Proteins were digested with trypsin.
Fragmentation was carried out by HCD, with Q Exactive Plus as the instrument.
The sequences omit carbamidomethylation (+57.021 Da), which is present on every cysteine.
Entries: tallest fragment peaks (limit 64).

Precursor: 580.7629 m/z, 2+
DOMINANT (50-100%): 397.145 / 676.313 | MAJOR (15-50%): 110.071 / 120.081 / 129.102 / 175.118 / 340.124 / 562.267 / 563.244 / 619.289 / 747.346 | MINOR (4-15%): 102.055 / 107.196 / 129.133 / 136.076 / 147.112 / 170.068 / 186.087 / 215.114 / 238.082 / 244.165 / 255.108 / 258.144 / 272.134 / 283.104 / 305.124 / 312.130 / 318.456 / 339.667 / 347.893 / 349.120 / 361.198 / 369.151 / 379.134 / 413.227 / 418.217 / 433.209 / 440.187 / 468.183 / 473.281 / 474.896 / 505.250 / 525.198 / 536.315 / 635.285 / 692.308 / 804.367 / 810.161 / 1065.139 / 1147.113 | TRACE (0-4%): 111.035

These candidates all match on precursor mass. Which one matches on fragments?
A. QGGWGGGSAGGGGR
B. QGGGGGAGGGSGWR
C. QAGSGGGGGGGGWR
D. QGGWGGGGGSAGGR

B, which is QGGGGGAGGGSGWR. The number of matched b and y ions is 2 for A, 10 for B, 3 for C and 2 for D.

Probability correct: 99%
What each peak is: y1 (175.118); y2 (361.198); y3 (418.217); y4 (505.250); y5 (562.267); y6 (619.289); y7 (676.313); y8 (747.346); y9 (804.367); b2 (186.087); b4-NH3 (283.104); b5-NH3 (340.124); b6-NH3 (397.145); b7-NH3 (468.183); b8-NH3 (525.198); a3 (215.114)